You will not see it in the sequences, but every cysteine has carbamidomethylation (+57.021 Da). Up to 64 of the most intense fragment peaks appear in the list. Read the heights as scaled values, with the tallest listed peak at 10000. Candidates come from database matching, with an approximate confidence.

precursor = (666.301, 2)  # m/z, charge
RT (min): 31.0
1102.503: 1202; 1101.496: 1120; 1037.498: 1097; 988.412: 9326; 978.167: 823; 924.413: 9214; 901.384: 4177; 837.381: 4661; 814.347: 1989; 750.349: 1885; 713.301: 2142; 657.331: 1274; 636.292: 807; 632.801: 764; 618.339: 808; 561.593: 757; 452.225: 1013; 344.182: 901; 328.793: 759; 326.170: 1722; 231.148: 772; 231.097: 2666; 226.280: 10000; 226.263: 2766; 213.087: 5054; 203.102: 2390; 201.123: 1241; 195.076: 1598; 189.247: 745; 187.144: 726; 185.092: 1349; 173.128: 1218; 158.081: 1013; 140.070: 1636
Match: ETISSTNM[+15.9949]NYR (near certain)
Elemental formula: C53H86N16O22S; Calculated monoisotopic mass: 1330.5823 Da; Share of listed intensity explained: 67%; Observed mass: 1330.587 Da; Residues whose order the peaks leave open: E1-T2, N7-M8, N9-R11
Peak identities: 988.41 y(8) | 924.41 y(8)-CH4SO | 213.09 b(2)-H2O | 837.38 y(7)-CH4SO | 901.38 y(7) | 231.10 b(2) | 203.10 a(2) | 713.30 y(5) | 814.35 y(6) | 750.35 y(6)-CH4SO | 326.17 b(3)-H2O | 201.12 int IS | 173.13 int IS-CO | 1102.50 y(9) iso1 | 1101.50 y(9) | 1037.50 y(9)-CH4SO | 452.23 y(3) | 344.18 b(3)

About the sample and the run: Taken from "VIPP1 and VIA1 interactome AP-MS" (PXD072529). The study's record names Synechocystis sp. PCC 6803 and Chlamydomonas reinhardtii. The sample: extract: co-immunoprecipitation eluate, in-gel trypsin digest. The peptides come from proteins digested with trypsin. The spectra were recorded with HCD fragmentation.